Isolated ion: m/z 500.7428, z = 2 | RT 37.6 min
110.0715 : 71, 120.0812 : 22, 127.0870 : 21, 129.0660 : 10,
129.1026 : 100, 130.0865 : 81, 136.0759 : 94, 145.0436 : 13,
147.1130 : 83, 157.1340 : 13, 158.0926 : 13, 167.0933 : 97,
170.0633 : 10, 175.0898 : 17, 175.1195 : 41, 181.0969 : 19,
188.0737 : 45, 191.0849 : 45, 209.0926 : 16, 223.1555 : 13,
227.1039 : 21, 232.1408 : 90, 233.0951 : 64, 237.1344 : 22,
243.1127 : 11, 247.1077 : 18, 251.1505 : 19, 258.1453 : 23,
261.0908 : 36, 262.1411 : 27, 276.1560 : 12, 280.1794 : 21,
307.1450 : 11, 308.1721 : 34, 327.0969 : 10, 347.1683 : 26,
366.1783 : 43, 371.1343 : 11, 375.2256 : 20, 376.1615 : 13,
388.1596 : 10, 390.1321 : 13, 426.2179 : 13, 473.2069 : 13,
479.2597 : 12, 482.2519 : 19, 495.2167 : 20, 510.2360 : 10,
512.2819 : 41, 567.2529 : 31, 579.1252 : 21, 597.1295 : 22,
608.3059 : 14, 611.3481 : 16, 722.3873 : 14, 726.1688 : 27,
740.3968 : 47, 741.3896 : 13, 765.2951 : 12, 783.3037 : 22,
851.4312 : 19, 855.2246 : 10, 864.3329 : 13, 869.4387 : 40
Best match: MEEVHIDK (very strong, 99%)
Cleavages seen: 7 of 7 | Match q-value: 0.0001 | Protein: Ribonucleoside-diphosphate reductase (101741714, A0A8R2ALM6) | Location: 17-24 | Organism: Bombyx mori | Residues the ladder does not order: none
Peaks accounted for: y1 at 147.1130; y2 at 262.1411; y3 at 375.2256; y4 at 512.2819; y5 at 611.3481; y6 at 740.3968; y7 at 869.4387; b2 at 261.0908; b3 at 390.1321; y1-H2O at 129.1026; y1-NH3 at 130.0865; y6-H2O at 722.3873; y7-H2O at 851.4312; y7-H2O++ at 426.2179; a2 at 233.0951; internal-EVH at 366.1783; internal-EVHI at 479.2597; internal-EEVH at 495.2167; imm(H) at 110.0715

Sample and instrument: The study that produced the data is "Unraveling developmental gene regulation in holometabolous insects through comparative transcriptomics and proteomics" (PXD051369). Derived from Bombyx mori. Recorded for this sample: material: whole animal; time: egg, freshly laid (white); stage: egg. Enzyme used for proteolysis: trypsin. Instrument = Orbitrap Exploris 480; fragmentation = HCD.